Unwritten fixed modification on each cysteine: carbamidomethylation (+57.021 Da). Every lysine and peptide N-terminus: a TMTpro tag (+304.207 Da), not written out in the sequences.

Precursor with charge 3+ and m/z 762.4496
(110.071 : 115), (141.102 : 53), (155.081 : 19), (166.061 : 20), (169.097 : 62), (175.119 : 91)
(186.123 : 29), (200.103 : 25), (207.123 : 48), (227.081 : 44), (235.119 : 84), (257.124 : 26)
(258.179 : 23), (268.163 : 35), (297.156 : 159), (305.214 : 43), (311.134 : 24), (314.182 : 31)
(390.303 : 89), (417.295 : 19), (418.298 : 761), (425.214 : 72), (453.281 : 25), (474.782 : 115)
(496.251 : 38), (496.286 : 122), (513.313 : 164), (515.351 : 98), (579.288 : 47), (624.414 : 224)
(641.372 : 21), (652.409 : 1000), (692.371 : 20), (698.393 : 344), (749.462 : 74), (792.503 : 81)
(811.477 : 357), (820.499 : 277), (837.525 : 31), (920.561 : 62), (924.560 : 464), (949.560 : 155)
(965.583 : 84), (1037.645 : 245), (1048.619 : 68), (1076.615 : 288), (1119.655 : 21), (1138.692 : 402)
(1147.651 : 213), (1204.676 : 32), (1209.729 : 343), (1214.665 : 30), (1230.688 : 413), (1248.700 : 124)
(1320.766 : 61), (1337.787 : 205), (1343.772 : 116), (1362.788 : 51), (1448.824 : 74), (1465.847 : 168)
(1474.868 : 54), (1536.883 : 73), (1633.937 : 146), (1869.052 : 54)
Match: IPHPAQQATIILGQPGIAR [99%]
Modifications: only the fixed ones | Intensity explained: 91% | Cleavages seen: 15 of 18 | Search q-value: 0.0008 | Precursor neutral mass: 2284.327 Da
Identified fragments:
- y1, 175.119
- y5, 513.313
- y6, 641.372
- y7, 698.393
- y8, 811.477
- y9, 924.560
- y10, 1037.645
- y11, 1138.692
- y12, 1209.729
- y13, 1337.787
- y14, 1465.847
- y15, 1536.883
- y16, 1633.937
- b1, 418.298
- b2, 515.351
- b3, 652.409
- b4, 749.462
- b5, 820.499
- b6++, 474.782
- b7, 1076.615
- b8, 1147.651
- b9, 1248.700
- b11, 1474.868
- y5-NH3, 496.286
- y13-NH3, 1320.766
- y14-NH3, 1448.824
- b9-H2O, 1230.688
- b10-H2O, 1343.772
- a1, 390.303
- a3, 624.414
- a5, 792.503
- a7, 1048.619
- a8, 1119.655
- PA-CO internal, 141.102
- PG internal, 155.081
- PA internal, 169.097
- AQ internal, 200.103
- PH-CO internal, 207.123
- PH internal, 235.119
- QQ internal, 257.124
- PGI internal, 268.163
- PAQ internal, 297.156
- PAQQ internal, 425.214
- PAQQA internal, 496.251
- H immonium, 110.071
- tag ion, 305.214

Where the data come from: The proteins underwent trypsin digestion. Instrument: Orbitrap Exploris 480. Multiply charged fragments may be listed at their singly charged m/z, since the data were charge-deconvoluted.